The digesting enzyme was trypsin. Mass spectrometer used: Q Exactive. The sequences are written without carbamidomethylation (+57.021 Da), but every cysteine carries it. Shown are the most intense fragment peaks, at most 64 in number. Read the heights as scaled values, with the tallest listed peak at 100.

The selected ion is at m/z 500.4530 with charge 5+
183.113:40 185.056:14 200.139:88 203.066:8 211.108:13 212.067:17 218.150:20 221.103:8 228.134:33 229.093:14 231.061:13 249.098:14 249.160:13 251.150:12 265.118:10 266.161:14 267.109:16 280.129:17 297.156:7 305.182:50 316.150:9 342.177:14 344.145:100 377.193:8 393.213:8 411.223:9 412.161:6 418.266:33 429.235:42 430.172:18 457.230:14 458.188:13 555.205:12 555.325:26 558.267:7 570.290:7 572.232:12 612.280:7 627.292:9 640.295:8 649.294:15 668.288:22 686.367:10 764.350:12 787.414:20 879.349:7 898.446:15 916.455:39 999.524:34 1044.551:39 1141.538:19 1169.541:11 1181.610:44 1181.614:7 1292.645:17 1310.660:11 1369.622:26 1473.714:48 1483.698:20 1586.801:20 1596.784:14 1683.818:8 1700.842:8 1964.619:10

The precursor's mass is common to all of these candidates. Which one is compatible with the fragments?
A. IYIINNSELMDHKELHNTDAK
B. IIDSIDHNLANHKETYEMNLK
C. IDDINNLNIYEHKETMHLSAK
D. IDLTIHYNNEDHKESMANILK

Answer: C

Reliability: confident
Peaks accounted for: 218.150 = y2, 305.182 = y3, 418.266 = y4, 555.325 = y5, 686.367 = y6, 787.414 = y7, 916.455 = y8, 1044.551 = y9, 1181.610 = y10, 1310.660 = y11, 1473.714 = y12, 1586.801 = y13, 1700.842 = y14, 344.145 = b3, 457.230 = b4, 200.139 = y2-H2O, 898.446 = y8-H2O, 1292.645 = y11-H2O, 1683.818 = y14-NH3, 211.108 = b2-H2O, 668.288 = b6-NH3, 316.150 = a3, 429.235 = a4, 203.066 = DD-CO internal, 228.134 = IN internal, 229.093 = NN internal, 231.061 = DD internal, 249.098 = EH-H2O internal, 251.150 = HL internal, 266.161 = HK internal, 267.109 = EH internal, 342.177 = INN internal, 412.161 = YEH-H2O internal, 430.172 = YEH internal, 458.188 = DDIN internal, 558.267 = YEHK internal